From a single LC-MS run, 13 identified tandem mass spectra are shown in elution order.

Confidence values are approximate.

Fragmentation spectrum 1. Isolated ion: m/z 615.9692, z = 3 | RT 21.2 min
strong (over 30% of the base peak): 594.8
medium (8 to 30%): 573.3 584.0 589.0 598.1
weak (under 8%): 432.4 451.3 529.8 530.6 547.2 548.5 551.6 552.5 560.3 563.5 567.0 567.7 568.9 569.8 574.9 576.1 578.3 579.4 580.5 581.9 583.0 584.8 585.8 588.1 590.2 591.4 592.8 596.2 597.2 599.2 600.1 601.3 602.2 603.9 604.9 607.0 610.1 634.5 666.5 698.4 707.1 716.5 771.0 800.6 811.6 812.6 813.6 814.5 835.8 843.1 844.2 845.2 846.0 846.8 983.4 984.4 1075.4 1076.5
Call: (+304.21)-QC(+57.02)M(+15.99)QDM(+15.99)HQK(+304.21) 0.90
Annotated peaks: {"432.4": "y4^2+", "451.3": "y1", "579.4": "y2", "580.5": "y2 13C", "983.4": "b5", "984.4": "b5 13C"}

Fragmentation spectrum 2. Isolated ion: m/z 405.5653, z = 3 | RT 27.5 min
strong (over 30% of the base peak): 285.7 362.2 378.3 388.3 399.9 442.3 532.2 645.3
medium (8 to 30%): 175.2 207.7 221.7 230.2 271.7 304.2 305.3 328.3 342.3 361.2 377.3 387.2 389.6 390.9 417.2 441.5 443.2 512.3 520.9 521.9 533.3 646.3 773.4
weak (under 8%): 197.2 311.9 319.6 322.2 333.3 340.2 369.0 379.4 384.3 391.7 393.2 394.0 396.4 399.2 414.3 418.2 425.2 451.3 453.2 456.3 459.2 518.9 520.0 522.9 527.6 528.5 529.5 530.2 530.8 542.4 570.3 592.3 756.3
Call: (+304.21)-HQLDLER 0.99
Annotated peaks: {"175.2": "y1", "221.7": "b1^2+", "285.7": "b2^2+", "304.2": "y2", "342.3": "b3^2+", "378.3": "y6-H2O^2+", "387.2": "y6^2+", "390.9": "b4-H2O^2+", "399.2": "y3-H2O", "414.3": "a1", "417.2": "y3", "418.2": "y3 13C", "442.3": "b1", "443.2": "b1 13C", "456.3": "b5^2+", "520.9": "b6^2+", "532.2": "y4", "533.3": "y4 13C", "542.4": "a2", "570.3": "b2", "645.3": "y5", "646.3": "y5 13C", "773.4": "y6"}

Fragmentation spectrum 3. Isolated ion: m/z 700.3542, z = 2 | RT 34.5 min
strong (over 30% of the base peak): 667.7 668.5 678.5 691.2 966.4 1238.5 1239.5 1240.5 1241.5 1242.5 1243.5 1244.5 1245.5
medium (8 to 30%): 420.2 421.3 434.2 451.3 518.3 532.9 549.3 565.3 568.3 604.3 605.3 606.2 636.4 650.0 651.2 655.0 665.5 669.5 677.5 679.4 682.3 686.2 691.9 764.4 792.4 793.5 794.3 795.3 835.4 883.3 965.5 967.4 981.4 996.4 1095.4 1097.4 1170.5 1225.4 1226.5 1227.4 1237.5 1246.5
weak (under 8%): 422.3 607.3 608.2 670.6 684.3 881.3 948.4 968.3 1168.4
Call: (+304.21)-EMASC(+57.02)ITQR 0.90
Annotated peaks: {"434.2": "b1", "565.3": "b2", "636.4": "b3", "677.5": "y5", "691.2": "precursor-H2O^2+", "764.4": "y6", "835.4": "y7", "883.3": "b5", "948.4": "y8-H2O", "966.4": "y8", "967.4": "y8 13C", "996.4": "b6", "1097.4": "b7", "1225.4": "b8", "1226.5": "b8 13C"}

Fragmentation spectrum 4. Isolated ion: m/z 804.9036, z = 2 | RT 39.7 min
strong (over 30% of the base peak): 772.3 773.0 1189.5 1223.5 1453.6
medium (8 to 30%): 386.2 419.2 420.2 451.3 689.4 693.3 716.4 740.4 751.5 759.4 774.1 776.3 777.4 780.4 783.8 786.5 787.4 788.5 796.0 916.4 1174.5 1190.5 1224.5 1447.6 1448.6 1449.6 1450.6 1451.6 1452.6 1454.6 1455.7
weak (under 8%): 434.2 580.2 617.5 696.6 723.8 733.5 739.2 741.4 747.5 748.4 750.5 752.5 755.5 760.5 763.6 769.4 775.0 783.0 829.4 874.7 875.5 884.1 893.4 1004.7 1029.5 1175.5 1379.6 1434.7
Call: (+304.21)-DC(+57.02)ISLGSGEPNR 0.99
Annotated peaks: {"386.2": "y3", "420.2": "b1", "580.2": "b2", "693.3": "b3", "716.4": "y7", "780.4": "b4", "796.0": "precursor-H2O^2+", "829.4": "y8", "875.5": "b5-H2O", "893.4": "b5", "916.4": "y9", "1029.5": "y10", "1189.5": "y11", "1190.5": "y11 13C", "1223.5": "b9", "1224.5": "b9 13C", "1434.7": "b11"}

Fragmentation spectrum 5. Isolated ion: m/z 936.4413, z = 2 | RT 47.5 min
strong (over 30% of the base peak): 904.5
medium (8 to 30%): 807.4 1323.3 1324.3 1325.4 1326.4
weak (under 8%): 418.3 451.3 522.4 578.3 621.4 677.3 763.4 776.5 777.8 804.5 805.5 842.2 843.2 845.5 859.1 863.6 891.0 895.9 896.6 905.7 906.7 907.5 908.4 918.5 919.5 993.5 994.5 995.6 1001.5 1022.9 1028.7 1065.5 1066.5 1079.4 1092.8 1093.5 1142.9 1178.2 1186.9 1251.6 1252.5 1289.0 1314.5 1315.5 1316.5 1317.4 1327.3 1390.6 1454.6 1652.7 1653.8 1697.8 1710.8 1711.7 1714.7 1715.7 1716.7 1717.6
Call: (+304.21)-LC(+57.02)NDLM(+15.99)NC(+57.02)VQER 0.90
Annotated peaks: {"418.3": "b1", "805.5": "y6", "807.4": "b4", "1065.5": "y8", "1066.5": "y8 13C", "1323.3": "b8-H2O", "1324.3": "b8-NH3", "1454.6": "y11"}

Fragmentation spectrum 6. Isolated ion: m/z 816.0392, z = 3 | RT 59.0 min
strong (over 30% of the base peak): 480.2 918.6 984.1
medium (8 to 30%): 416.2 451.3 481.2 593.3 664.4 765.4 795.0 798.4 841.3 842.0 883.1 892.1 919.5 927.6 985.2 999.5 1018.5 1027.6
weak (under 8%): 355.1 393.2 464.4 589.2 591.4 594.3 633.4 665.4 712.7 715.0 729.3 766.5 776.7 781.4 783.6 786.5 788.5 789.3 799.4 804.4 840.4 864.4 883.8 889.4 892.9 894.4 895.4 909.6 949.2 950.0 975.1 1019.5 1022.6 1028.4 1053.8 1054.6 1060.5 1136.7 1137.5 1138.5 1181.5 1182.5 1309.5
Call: (+304.21)-GYGFC(+57.02)EYQDQETALSAM(+15.99)R 0.99
Annotated peaks: {"393.2": "y3", "480.2": "y4", "481.2": "y4 13C", "593.3": "y5", "594.3": "y5 13C", "633.4": "y11^2+", "664.4": "y6", "665.4": "y6 13C", "715.0": "y12^2+", "729.3": "b4", "765.4": "y7", "766.5": "y7 13C", "841.3": "b11^2+", "883.1": "b12-H2O^2+", "889.4": "b5", "892.1": "b12^2+", "894.4": "y8", "895.4": "y8 13C", "918.6": "b13-H2O^2+", "927.6": "b13^2+", "984.1": "b14^2+", "1018.5": "b6", "1019.5": "b6 13C", "1022.6": "y9", "1027.6": "b15^2+", "1136.7": "b17^2+", "1137.5": "y10", "1138.5": "y10 13C", "1181.5": "b7", "1182.5": "b7 13C", "1309.5": "b8"}

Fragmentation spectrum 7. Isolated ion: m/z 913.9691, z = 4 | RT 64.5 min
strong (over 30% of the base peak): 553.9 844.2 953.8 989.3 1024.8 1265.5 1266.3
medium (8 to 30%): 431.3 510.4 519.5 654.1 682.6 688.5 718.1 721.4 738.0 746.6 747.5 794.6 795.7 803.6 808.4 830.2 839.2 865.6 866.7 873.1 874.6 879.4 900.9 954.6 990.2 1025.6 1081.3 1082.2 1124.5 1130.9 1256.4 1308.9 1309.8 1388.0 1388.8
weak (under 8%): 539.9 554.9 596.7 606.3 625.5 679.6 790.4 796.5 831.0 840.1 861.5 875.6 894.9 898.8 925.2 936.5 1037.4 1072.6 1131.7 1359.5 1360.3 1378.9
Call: (+304.21)-DSVDSAGTSPTAVLAAGEEVGAGGGPGGGRPGAGTPLR 0.99
Annotated peaks: {"606.3": "b3", "625.5": "y14^2+", "682.6": "y16^2+", "718.1": "y17^2+", "721.4": "b4", "746.6": "y18^2+", "790.4": "b5-H2O", "803.6": "b14^2+", "808.4": "b5", "839.2": "b15^2+", "844.2": "y29^3+", "861.5": "b6-H2O", "873.1": "y30^3+", "874.6": "b16^2+", "879.4": "b6", "925.2": "y21^2+", "936.5": "b7", "953.8": "y22^2+", "989.3": "y23^2+", "1024.8": "y24^2+", "1037.4": "b8", "1081.3": "y25^2+", "1124.5": "b9", "1130.9": "y26^2+", "1265.5": "y29^2+", "1308.9": "y30^2+", "1359.5": "y31^2+", "1378.9": "y32-H2O^2+", "1388.0": "y32^2+"}

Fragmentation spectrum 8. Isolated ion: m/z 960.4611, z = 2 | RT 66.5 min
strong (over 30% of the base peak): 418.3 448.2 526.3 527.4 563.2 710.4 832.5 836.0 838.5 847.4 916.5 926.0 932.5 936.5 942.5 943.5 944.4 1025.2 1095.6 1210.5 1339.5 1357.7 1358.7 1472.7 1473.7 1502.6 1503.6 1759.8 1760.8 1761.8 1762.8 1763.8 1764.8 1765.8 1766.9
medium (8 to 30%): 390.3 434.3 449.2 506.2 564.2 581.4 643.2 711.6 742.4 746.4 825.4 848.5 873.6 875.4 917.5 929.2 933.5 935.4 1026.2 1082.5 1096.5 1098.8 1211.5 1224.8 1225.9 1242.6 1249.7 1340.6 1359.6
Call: (+304.21)-LYEQEQFDDWSR 0.99
Annotated peaks: {"390.3": "a1", "418.3": "b1", "448.2": "y3", "449.2": "y3 13C", "563.2": "y4", "564.2": "y4 13C", "581.4": "b2", "710.4": "b3", "711.6": "b3 13C", "825.4": "y6", "838.5": "b4", "935.4": "y7-H2O", "1082.5": "y8", "1095.6": "b6", "1096.5": "b6 13C", "1210.5": "y9", "1211.5": "y9 13C", "1242.6": "b7", "1339.5": "y10", "1357.7": "b8", "1358.7": "b8 13C", "1472.7": "b9", "1473.7": "b9 13C", "1502.6": "y11"}

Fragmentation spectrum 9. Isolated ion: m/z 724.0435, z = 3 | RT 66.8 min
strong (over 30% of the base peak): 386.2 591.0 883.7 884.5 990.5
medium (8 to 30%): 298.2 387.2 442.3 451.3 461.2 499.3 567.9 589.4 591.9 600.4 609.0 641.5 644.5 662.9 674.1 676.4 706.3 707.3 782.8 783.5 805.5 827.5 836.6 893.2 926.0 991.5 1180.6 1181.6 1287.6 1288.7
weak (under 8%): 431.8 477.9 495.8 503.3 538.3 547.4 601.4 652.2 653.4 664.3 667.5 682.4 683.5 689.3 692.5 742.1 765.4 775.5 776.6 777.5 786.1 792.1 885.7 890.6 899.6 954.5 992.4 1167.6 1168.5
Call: (+304.21)-EIEEGQPEAPWTLPGGR 0.99
Annotated peaks: {"386.2": "y4", "387.2": "y4 13C", "442.3": "y8^2+", "477.9": "y9^2+", "499.3": "y5", "547.4": "b2", "591.0": "y11^2+", "600.4": "y6", "609.0": "b8^2+", "644.5": "b9^2+", "676.4": "b3", "683.5": "y13^2+", "805.5": "b4", "827.5": "b12-H2O^2+", "836.6": "b12^2+", "883.7": "b13-H2O^2+ or y8", "893.2": "b13^2+", "954.5": "y9", "990.5": "b6", "991.5": "b6 13C", "1180.6": "y11", "1181.6": "y11 13C", "1287.6": "b9", "1288.7": "b9 13C"}

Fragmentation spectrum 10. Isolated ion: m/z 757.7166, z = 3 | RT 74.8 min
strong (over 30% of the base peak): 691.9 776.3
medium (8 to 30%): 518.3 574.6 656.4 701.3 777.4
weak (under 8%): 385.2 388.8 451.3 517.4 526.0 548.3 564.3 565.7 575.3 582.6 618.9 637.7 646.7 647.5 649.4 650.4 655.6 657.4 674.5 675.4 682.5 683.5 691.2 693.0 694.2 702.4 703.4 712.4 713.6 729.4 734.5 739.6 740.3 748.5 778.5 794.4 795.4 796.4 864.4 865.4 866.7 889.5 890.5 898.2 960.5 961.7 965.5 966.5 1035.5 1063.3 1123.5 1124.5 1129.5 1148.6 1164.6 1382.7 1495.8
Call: (+304.21)-VEMENQIYAIPEDIM(+15.99)R 0.90
Annotated peaks: {"518.3": "b6^2+", "656.4": "b8^2+", "691.9": "b9^2+", "748.5": "b10^2+", "776.3": "y6", "777.4": "y6 13C", "960.5": "y8", "961.7": "y8 13C", "966.5": "b14-H2O^2+", "1035.5": "b6", "1123.5": "y9", "1124.5": "y9 13C", "1148.6": "b7", "1382.7": "b9", "1495.8": "b10"}

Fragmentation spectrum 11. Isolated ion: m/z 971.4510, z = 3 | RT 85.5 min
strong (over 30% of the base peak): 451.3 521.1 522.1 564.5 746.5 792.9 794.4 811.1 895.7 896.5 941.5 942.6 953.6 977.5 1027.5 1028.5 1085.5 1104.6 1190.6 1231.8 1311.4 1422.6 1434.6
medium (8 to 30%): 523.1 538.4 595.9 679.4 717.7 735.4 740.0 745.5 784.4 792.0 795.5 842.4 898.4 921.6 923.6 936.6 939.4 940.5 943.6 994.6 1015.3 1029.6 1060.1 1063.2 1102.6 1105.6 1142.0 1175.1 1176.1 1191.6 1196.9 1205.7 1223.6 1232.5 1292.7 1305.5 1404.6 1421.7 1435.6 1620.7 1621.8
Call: (+304.21)-EMFDAEYDEGESTYFDDLK(+304.21) 0.99
Annotated peaks: {"451.3": "y1", "564.5": "y2", "595.9": "b7^2+", "679.4": "y3", "717.7": "b9^2+", "740.0": "y10^2+", "746.5": "b10^2+", "794.4": "y4", "795.5": "y4 13C", "811.1": "b11^2+", "898.4": "b5", "923.6": "y5-H2O", "941.5": "y5", "942.6": "y5 13C", "977.5": "b14-H2O^2+", "1027.5": "b6", "1028.5": "b6 13C", "1060.1": "b15^2+", "1104.6": "y6", "1105.6": "y6 13C", "1190.6": "b7", "1191.6": "b7 13C", "1205.7": "y7", "1231.8": "b18^2+", "1292.7": "y8", "1305.5": "b8", "1421.7": "y9", "1434.6": "b9", "1435.6": "b9 13C", "1620.7": "b11", "1621.8": "b11 13C"}

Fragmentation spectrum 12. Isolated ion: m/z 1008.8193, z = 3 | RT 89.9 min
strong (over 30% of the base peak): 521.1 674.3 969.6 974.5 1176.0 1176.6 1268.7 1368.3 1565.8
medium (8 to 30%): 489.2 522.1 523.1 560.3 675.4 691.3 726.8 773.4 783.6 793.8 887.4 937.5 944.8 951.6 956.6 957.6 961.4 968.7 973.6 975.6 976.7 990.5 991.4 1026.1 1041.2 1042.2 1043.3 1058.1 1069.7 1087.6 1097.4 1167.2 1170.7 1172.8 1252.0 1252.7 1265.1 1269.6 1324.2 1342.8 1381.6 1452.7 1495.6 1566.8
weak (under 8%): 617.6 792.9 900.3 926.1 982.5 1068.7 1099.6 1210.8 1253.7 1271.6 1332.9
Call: (+304.21)-INNC(+57.02)MDSLEAIDQELSNVNAQADR 0.99
Annotated peaks: {"489.2": "y4", "560.3": "y5", "674.3": "y6", "675.4": "y6 13C", "773.4": "y7", "783.6": "b11^2+", "887.4": "y8", "937.5": "b5", "969.6": "b14^2+", "974.5": "y9", "975.6": "y9 13C", "1026.1": "b15^2+", "1069.7": "b16^2+", "1087.6": "y10", "1167.2": "b18-H2O^2+", "1176.0": "b18^2+", "1252.7": "b8", "1253.7": "b8 13C", "1268.7": "b20^2+", "1332.9": "b21^2+", "1368.3": "b22^2+", "1381.6": "b9", "1452.7": "b10", "1565.8": "b11", "1566.8": "b11 13C"}

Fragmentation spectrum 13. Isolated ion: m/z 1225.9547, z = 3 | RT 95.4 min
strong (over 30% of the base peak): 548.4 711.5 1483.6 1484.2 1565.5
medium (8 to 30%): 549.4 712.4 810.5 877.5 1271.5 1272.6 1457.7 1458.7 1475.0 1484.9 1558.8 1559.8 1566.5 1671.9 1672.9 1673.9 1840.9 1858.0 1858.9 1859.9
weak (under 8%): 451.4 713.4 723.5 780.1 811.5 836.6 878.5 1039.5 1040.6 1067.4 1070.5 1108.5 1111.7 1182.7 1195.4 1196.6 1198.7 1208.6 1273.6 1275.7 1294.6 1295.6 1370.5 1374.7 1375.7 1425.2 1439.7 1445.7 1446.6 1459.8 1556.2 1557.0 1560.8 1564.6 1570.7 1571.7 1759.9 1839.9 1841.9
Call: (+304.21)-DVNEDPGEDVALLSVSFEDTEATQVYPK(+304.21) 0.90
Annotated peaks: {"451.4": "y1", "548.4": "y2", "549.4": "y2 13C", "711.5": "y3", "712.4": "y3 13C", "810.5": "y4", "811.5": "y4 13C", "877.5": "b5", "878.5": "b5 13C", "1039.5": "y6", "1275.7": "b9", "1374.7": "b10", "1375.7": "b10 13C", "1445.7": "b11", "1446.6": "b11 13C", "1457.7": "y24^2+", "1483.6": "b25^2+", "1558.8": "b12", "1559.8": "b12 13C", "1671.9": "b13", "1672.9": "b13 13C", "1839.9": "b15-H2O", "1840.9": "b15-NH3", "1841.9": "b15-NH3 13C", "1858.0": "b15", "1858.9": "b15 13C"}

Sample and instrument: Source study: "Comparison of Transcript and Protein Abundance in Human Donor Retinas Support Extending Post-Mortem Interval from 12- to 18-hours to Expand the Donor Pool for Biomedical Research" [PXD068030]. Sample species: Homo sapiens. Sample details: material: retina (macular punch inferior to fovea); mixed in multiplex: post-mortem interval 12 h and 18 h, 7 donors; fraction: high pH fraction 20% acetonitrile. Digestion: trypsin. Setup: Orbitrap Eclipse, CID. Expect fragment mass errors of up to 0.5 m/z.